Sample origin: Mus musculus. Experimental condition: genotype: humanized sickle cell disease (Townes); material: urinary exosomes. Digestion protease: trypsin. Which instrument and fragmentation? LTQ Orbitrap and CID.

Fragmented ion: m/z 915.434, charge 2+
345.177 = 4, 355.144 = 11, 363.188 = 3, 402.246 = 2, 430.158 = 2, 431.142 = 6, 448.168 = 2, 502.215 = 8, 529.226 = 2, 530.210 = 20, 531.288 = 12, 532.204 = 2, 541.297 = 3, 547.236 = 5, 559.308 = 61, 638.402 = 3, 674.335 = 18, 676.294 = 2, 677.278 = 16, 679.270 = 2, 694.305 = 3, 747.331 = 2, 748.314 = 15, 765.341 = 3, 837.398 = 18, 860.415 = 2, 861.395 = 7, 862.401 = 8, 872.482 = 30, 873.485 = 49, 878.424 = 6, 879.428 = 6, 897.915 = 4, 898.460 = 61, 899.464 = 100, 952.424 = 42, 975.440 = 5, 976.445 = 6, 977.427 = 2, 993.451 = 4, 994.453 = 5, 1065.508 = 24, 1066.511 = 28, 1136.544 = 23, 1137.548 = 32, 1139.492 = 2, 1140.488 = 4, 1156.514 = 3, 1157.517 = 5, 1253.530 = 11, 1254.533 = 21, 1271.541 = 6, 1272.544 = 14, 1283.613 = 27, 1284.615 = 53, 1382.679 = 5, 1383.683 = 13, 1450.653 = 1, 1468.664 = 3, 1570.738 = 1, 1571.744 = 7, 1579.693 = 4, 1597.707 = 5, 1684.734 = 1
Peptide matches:
1) QMGMVFALDYDPVESK | 90%
Modifications: none
Formula: C81H124N18O26S2
Theoretical neutral mass: 1828.8376 Da
Share of listed intensity explained: 49%
Bonds covered: 10 of 15
Protein match: Pro-epidermal growth factor (Egf, P01132)
Residues: 516-531
Measured neutral mass: 1828.853 Da
Order not shown by the fragments: Q1-M2, G3-M4, P12-V13, E14-K16
Matched peaks: {"y5": 559.308, "y8": 952.424, "y10 13C": 1137.548, "y9 13C": 1066.511, "y11": 1283.613, "y9": 1065.508, "y10": 1136.544, "b5-NH3": 530.210, "y7": 837.398, "y6": 674.335, "b6-NH3": 677.278, "b7-NH3": 748.314, "b11-H2O": 1253.530, "b8-NH3": 861.395, "b8 13C": 879.428, "b8": 878.424, "b4-NH3": 431.142, "b11": 1271.541, "b5": 547.236, "b9 13C": 994.453, "y12": 1382.679, "b9-H2O": 975.440, "b9": 993.451, "y3-H2O": 345.177, "b7": 765.341, "b10": 1156.514, "y5-H2O": 541.297, "b6": 694.305, "y3": 363.188, "b5-H2O": 529.226, "b8-H2O": 860.415, "b10-NH3": 1139.492, "b6-H2O": 676.294, "b4": 448.168, "b7-H2O": 747.331, "b4-H2O": 430.158, "y14": 1570.738}